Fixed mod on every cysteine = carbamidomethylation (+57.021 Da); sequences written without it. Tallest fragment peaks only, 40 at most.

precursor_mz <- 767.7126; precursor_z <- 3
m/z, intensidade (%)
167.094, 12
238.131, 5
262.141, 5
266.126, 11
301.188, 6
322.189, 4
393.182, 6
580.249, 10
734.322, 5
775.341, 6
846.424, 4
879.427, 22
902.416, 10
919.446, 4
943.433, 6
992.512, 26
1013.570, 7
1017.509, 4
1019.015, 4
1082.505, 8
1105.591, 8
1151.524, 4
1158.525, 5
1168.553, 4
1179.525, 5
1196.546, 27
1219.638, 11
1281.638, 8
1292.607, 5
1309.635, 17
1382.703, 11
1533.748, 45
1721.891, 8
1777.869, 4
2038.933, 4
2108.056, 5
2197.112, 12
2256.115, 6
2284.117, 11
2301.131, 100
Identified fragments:
262.14  y2
393.18  y3
879.43  y8
992.51  y9
1105.59  y10
1196.55  b10
1219.64  y11
1292.61  b11-NH3
1382.70  y12
1777.87  b16-H2O
2301.13  parent
Possible peptides: {"HAAENPGK[+114.0317]YNILGTNTIMDK": "35%", "other": "65%"}
Precursor neutral mass: 2300.116 Da

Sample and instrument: Sample species: Homo sapiens. Digestion protease: trypsin. The mass spectrometer used for acquisition was Orbitrap Exploris 480. Note that fragments of known charge are reported as if singly charged.